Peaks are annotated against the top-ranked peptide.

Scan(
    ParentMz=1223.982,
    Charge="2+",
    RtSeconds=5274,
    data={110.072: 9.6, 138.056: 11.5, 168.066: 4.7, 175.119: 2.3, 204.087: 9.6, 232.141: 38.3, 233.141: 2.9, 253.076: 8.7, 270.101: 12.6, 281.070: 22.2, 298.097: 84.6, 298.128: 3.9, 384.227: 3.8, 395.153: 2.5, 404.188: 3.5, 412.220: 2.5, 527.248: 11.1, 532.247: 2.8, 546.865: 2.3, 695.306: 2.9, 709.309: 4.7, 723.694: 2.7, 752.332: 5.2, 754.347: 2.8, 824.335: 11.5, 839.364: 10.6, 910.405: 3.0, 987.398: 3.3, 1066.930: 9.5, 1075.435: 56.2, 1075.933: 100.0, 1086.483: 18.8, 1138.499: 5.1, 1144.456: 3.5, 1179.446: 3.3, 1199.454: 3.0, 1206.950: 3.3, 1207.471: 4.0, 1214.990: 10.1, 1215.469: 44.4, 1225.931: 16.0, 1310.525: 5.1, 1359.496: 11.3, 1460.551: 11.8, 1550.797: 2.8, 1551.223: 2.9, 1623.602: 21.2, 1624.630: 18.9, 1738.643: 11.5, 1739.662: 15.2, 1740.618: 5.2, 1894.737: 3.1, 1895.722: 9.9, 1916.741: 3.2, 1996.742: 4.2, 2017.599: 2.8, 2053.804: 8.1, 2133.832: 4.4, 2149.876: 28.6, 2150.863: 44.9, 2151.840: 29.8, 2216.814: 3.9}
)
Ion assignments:
mz,ion
110.072,immonium H
175.119,y1+
232.141,y2+
270.101,a2+
298.097,b2+
395.153,b3+
404.188,y4+
412.220,internal-PGTGV
527.248,internal-PGTGVD
532.247,y5+
695.306,y6+
709.309,b7+
752.332,y7+
824.335,b8+
839.364,y8+
910.405,y9+
987.398,b9+
1075.435,y20++
1075.933,y20++ iso1
1215.469,p-NH3++
1359.496,y12+
1460.551,y13+
1623.602,y14+
1738.643,y15+
1894.737,y17+
ID: C(cam)HPGTGVDYTC(cam)EC(cam)ASGYQGDGR
Posterior probability: 99%
Not ruled out: none
PTMs: carbamidomethylation on C1, carbamidomethylation on C11 and carbamidomethylation on C13
Formula: C97H143N31O38S3
Explained intensity: 58%
Cleavages seen: 15 of 21
Protein match: Nidogen-2 (NID2, Q14112)
Position in protein: 776-797
Observed mass: 2445.949 Da
Order not shown by the fragments: C1-H2, G4-T5, G6-V7, C11-C13, G19-D20

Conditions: Source species: Homo sapiens. Tryptic peptide digest (20 ug), online 2D-RP/RPLC with first-dimension fractions concatenated or not, 10 fractions alternating between two trap/analytical columns, 360 min gradients, Q Exactive LC-MS/MS. Digestion of the proteins employed trypsin. These are HCD spectra.